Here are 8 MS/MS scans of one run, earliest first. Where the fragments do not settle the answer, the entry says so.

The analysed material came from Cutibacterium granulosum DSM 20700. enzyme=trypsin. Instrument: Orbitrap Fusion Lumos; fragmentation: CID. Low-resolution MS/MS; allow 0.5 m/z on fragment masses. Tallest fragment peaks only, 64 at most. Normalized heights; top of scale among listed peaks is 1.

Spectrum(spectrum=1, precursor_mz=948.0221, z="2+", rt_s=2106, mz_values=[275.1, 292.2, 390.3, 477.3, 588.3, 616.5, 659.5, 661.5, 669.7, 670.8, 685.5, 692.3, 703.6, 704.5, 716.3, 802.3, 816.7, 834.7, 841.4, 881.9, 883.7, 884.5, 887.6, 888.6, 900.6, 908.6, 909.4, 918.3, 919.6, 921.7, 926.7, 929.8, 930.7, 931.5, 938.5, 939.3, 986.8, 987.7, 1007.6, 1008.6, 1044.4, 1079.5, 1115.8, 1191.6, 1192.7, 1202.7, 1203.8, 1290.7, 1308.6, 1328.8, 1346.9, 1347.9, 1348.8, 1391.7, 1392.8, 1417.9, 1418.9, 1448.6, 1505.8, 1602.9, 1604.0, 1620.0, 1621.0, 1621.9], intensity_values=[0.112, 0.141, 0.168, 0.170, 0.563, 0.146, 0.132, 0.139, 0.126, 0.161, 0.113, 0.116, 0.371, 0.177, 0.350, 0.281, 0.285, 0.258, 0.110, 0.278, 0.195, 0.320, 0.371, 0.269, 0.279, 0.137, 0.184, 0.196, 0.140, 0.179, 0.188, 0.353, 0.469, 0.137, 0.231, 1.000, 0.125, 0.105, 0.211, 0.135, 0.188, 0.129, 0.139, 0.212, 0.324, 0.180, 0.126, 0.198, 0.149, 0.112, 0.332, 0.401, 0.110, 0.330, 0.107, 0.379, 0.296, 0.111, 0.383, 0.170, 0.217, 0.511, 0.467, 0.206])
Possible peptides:
1) YKGQAGSSEVALSLLDKK at M+1	0.99
Theoretical neutral mass: 1893.0207 Da
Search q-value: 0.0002
Stretches of unproven order: Y1-K2, G3-Q4, G6-S7
Peak identities: b2-NH3 or y2 at 275.1, b2 at 292.2, y3 at 390.3, b4 at 477.3, y5 at 616.5, y6-H2O at 685.5, b7 at 692.3, y6 at 703.6, y6 M+1 at 704.5, y7 at 816.7, y8 at 887.6, y8 M+1 at 888.6, b9 at 908.6, precursor-H2O(2+) at 938.5, y9 at 986.8, b10 at 1007.6, b10 M+1 at 1008.6, y10 at 1115.8, b12 at 1191.6, y11 at 1202.7, y11 M+1 at 1203.8, y13-H2O at 1328.8, y13 at 1346.9, b14 at 1391.7, b14 M+1 at 1392.8, y14 at 1417.9, y14 M+1 at 1418.9, y16 or b16-NH3 at 1602.9, b16 at 1620.0, b16 M+1 at 1621.0

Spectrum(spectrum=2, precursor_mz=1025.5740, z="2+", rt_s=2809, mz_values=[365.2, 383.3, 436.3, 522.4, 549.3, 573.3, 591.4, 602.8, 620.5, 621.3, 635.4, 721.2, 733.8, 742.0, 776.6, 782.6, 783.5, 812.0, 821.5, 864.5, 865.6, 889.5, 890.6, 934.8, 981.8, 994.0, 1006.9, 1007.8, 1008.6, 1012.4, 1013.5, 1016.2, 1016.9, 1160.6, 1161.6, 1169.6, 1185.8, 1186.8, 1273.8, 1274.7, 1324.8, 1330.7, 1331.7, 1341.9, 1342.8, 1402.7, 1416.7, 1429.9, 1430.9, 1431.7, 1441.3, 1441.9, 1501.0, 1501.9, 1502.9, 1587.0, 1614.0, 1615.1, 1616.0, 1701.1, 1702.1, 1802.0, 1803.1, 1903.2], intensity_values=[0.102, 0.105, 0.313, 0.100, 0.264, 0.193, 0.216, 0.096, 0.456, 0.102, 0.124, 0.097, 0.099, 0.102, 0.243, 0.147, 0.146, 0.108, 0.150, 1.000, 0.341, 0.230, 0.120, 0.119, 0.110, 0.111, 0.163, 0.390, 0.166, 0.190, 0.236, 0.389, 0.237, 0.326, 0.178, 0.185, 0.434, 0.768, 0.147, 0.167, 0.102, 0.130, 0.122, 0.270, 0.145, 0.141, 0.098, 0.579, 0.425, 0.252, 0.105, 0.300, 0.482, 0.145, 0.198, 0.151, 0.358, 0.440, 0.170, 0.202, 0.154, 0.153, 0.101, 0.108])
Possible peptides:
1) SASYTVVRPAQLGVALSTTK at M+1	0.98
Theoretical neutral mass: 2048.1266 Da
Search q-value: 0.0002
Stretches of unproven order: A2-V6, P9-Q11
Peak identities: y4 at 436.3, y5 at 549.3, b6-H2O at 591.4, y6 at 620.5, y6 M+1 at 621.3, y14(2+) at 721.2, y8 at 776.6, b8 at 864.5, b8 M+1 at 865.6, y9 at 889.5, y9 M+1 at 890.6, y19(2+) at 981.8, precursor-H2O(2+) at 1016.2, b11 at 1160.6, b11 M+1 at 1161.6, y12 at 1185.8, b12 at 1273.8, y13-NH3 at 1324.8, b13 at 1330.7, b13 M+1 at 1331.7, y13 at 1341.9, y13 M+1 at 1342.8, b14 at 1429.9, b14 M+1 at 1430.9, b15 at 1501.0, b15 M+1 at 1501.9, b16 at 1614.0, b16 M+1 at 1615.1, b17 at 1701.1, b17 M+1 at 1702.1, b18 at 1802.0, b18 M+1 at 1803.1, b19 at 1903.2

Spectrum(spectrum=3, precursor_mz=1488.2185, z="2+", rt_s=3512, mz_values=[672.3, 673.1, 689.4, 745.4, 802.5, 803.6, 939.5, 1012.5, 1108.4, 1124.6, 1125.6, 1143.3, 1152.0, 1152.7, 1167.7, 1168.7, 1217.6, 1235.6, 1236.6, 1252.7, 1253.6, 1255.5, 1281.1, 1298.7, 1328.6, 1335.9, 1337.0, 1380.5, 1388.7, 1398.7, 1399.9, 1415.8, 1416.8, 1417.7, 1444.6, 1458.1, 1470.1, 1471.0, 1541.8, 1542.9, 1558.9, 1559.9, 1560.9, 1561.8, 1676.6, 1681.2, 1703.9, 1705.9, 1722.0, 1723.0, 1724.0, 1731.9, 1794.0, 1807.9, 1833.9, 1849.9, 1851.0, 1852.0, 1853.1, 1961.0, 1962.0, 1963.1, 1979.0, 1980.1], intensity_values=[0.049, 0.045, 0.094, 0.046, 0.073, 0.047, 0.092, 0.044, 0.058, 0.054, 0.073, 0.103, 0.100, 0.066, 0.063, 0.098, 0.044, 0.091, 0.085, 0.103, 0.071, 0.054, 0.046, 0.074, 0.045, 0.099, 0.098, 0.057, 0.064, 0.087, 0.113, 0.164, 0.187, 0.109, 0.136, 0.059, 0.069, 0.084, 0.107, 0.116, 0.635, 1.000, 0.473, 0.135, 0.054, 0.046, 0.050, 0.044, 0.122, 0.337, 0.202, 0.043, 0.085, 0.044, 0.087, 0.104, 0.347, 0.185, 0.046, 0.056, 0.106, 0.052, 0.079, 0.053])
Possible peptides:
1) WVQEEPINQ(deam)GAYPYMNNHLAAELSAK at M+1	0.55
2) WVQEEPIN(deam)QGAYPYMNNHLAAELSAK at M+1	0.25
Peak identities, taking the likeliest candidate: b5 at 672.3, y7 at 689.4, y8 at 802.5, y8 M+1 at 803.6, y9 at 939.5, b9 at 1125.6, y21-H2O(2+) at 1143.3, y11 at 1167.7, b11-H2O at 1235.6, y23(2+) at 1281.1, y12 at 1298.7, b23(2+) at 1335.9, a12 at 1388.7, b12-H2O at 1398.7, b12 at 1416.8, b12 M+1 at 1417.7, y14-NH3 at 1541.8, y14-NH3 M+1 at 1542.9, y14 at 1558.9, y15-H2O at 1703.9, y15 at 1722.0, b15 at 1807.9, y17 at 1849.9, y18-H2O at 1961.0, y18-NH3 at 1962.0, y18-NH3 M+1 at 1963.1, y18 at 1979.0, y18 M+1 at 1980.1

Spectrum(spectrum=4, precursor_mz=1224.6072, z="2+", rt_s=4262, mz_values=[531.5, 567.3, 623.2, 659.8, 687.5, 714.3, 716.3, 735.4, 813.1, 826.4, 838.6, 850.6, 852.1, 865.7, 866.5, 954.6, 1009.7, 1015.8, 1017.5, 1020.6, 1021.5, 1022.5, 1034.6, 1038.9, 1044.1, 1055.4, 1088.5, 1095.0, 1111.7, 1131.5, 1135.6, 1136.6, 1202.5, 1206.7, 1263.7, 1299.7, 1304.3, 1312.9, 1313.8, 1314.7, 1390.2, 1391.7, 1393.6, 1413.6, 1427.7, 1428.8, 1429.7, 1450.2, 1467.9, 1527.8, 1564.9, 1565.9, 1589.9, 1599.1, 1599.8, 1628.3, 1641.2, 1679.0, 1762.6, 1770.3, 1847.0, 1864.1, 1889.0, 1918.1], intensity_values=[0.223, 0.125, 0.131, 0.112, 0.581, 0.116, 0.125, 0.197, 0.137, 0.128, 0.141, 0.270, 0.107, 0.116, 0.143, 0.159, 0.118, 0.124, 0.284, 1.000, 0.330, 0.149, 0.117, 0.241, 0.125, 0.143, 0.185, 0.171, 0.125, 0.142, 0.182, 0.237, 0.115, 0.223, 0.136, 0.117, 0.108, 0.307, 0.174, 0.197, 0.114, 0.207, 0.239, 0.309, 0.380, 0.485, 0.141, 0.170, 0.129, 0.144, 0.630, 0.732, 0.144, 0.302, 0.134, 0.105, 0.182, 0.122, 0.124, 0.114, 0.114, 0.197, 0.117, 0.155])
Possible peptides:
1) LGIWDAN(deam)LHDYEGLYGVELNR	0.85
Theoretical neutral mass: 2447.1757 Da
Error: +9.8 ppm
Stretches of unproven order: L1-D5, A6-L8, G13-L14, G16-V17, E18-R21
Peak identities: y4 at 531.5, b5-H2O at 567.3, y6 at 687.5, y7 at 850.6, b8-H2O at 866.5, y9 at 1020.6, b10 at 1136.6, b11 at 1299.7, y11 at 1312.9, y11 M+1 at 1313.8, y12 at 1427.7, b12 at 1428.8, b12 M+1 at 1429.7, y13 at 1564.9, y13 M+1 at 1565.9, b14 at 1599.1, y16-NH3 at 1847.0, y16 at 1864.1, b17 at 1918.1

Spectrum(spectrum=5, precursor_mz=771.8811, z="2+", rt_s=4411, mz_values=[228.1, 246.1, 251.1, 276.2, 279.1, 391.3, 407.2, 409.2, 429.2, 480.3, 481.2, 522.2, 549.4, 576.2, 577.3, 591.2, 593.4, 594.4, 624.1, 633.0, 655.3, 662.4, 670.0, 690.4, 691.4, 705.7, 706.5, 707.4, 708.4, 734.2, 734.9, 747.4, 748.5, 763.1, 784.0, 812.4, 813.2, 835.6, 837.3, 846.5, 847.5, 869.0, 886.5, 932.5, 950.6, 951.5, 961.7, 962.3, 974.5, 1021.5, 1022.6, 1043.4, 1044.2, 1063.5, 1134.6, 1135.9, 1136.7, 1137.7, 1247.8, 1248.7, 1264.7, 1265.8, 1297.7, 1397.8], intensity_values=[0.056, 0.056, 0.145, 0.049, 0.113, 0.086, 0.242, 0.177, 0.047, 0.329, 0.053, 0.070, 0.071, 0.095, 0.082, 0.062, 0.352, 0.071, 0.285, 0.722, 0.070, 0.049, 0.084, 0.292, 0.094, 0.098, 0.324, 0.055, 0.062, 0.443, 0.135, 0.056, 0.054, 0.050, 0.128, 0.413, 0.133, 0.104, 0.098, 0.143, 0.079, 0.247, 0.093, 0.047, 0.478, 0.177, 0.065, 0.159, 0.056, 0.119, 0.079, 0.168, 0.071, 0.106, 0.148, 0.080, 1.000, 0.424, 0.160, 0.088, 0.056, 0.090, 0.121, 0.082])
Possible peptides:
1) MFQN(deam)ADELLAYVK	0.98
Theoretical neutral mass: 1541.7436 Da
Error: +2.6 ppm
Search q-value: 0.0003
Stretches of unproven order: M1-F2, V12-K13
Peak identities: y2-H2O at 228.1, y2 at 246.1, a2 at 251.1, b2 at 279.1, y3-H2O at 391.3, b3 at 407.2, y3 at 409.2, y4 at 480.3, y4 M+1 at 481.2, b4 at 522.2, b5-NH3 at 576.2, y5 or b5 at 593.4, y11-H2O(2+) at 624.1, y11(2+) at 633.0, b6-H2O at 690.4, y6 at 706.5, y6 M+1 at 707.4, b6 at 708.4, precursor-H2O(2+) at 763.1, y7 at 835.6, b7 at 837.3, y8 at 950.6, y8 M+1 at 951.5, y9 at 1021.5, y9 M+1 at 1022.6, b9 at 1063.5, b10 at 1134.6, y10 at 1136.7, y10 M+1 at 1137.7, y11 at 1264.7, b11 at 1297.7

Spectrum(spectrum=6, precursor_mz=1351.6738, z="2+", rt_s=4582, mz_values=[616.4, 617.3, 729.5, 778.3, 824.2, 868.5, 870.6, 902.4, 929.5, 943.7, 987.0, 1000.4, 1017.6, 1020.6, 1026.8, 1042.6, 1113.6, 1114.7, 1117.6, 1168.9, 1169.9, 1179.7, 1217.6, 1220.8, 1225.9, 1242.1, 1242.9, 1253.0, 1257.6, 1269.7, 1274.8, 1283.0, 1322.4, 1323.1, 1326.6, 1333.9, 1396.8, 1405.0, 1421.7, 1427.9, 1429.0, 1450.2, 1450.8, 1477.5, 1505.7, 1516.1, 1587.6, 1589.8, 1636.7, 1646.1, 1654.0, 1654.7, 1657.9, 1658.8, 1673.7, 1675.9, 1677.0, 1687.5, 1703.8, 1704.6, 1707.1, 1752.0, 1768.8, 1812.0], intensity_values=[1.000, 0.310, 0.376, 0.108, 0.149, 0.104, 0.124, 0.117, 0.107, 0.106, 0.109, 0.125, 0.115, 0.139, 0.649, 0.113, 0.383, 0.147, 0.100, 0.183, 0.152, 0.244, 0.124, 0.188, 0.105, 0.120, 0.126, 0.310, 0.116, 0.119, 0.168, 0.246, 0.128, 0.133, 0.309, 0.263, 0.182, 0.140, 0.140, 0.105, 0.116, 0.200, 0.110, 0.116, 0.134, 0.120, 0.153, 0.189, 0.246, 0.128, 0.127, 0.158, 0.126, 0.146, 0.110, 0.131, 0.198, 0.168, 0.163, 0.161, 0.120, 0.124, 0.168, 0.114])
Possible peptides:
1) LLGATMDISDEQWQSPSLLPGWTR at M+1	0.98
Theoretical neutral mass: 2700.3218 Da
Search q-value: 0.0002
Stretches of unproven order: L1-S9, E11-Q12, W13-Q14, S17-L18, P20-R24
Peak identities: y5 at 616.4, y5 M+1 at 617.3, y6 at 729.5, b9 at 902.4, y8 at 929.5, b10 at 1017.6, y9 at 1026.8, y10 at 1113.6, y10 M+1 at 1114.7, b12-NH3 at 1257.6, b12 at 1274.8, y12 at 1427.9, y12 M+1 at 1429.0, b15-H2O at 1657.9, b15-NH3 at 1658.8, b15 at 1675.9

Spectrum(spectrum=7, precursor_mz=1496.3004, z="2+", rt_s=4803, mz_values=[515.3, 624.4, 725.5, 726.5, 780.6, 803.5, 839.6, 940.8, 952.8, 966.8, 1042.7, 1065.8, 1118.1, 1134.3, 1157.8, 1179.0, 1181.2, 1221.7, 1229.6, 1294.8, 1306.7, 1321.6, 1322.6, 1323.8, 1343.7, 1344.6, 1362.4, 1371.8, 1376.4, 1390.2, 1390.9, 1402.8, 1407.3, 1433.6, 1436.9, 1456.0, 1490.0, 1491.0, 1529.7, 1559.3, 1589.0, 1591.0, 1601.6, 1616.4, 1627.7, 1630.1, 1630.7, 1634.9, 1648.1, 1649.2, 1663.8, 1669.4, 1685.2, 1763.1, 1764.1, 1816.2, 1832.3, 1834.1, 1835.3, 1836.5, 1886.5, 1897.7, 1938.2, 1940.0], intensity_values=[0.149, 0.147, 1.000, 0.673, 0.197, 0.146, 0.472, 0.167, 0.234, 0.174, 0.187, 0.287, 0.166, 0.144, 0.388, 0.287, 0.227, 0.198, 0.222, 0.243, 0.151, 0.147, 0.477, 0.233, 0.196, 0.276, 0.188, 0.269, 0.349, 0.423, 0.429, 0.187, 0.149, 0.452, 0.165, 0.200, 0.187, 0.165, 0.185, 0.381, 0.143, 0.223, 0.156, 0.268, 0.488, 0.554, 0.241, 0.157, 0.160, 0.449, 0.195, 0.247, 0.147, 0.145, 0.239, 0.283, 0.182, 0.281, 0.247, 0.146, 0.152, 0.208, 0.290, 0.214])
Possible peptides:
1) VLPVEDM(ox)PFLADGTPVDIILNPLGVPSR at M+1	0.90
Theoretical neutral mass: 2989.5834 Da
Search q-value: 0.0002
Stretches of unproven order: V1-L2, P3-L10, P15-D17, P22-L23, G24-R28
Peak identities: y5 at 515.3, y7 at 725.5, y8 at 839.6, y9 at 952.8, y10 at 1065.8, b10 at 1157.8, y11 at 1179.0, b12 at 1343.7, y26(2+) at 1390.2, y14 at 1490.0, y14 M+1 at 1491.0, y15 at 1591.0, y16 at 1648.1, y17 at 1763.1, y18-H2O at 1816.2, y18 at 1834.1, y18 M+1 at 1835.3

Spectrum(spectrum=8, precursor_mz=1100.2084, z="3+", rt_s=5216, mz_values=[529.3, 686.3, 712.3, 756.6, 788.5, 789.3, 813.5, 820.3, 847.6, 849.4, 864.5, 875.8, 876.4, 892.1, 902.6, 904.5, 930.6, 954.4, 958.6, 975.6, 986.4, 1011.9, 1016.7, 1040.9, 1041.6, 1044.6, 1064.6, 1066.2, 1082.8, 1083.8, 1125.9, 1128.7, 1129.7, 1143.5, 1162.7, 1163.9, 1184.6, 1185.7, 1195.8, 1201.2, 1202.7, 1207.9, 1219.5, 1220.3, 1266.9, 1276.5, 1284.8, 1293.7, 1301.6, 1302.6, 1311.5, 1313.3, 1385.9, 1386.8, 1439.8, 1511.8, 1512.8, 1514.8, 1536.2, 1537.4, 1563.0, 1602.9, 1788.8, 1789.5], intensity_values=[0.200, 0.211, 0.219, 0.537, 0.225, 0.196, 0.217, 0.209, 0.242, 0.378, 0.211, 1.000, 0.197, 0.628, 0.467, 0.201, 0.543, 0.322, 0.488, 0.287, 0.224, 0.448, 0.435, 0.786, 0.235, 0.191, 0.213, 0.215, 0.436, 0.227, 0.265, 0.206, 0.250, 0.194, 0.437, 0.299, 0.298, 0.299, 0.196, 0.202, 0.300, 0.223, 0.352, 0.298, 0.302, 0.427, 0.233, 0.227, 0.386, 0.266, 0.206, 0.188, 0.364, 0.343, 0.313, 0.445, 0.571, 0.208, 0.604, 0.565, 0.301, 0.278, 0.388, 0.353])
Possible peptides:
1) NLTAEFADLMLGYYGKPIGDLNPDIVEMAK	0.90
Theoretical neutral mass: 3297.6301 Da
Error: -8.1 ppm
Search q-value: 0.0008
Stretches of unproven order: N1-L2, T3-E5, F6-D8, M10-L11, P17-I18, G19-D20, P23-K30
Peak identities: b5 at 529.3, y14(2+) at 756.6, y7-NH3 at 788.5, y22(3+) at 813.5, y15(2+) at 820.3, y16(2+) at 849.4, y8 at 902.6, y17(2+) at 930.6, b9 at 975.6, y18(2+) at 1011.9, y9 at 1016.7, y19(2+) at 1040.9, y10 at 1129.7, y21(2+) at 1162.7, b11 or y22(2+) at 1219.5, b12 or y23(2+) at 1276.5, y12 at 1301.6, y12 M+1 at 1302.6, y25(2+) at 1385.9, b13 at 1439.8, y14 at 1511.8, y28(2+) at 1536.2, b14 at 1602.9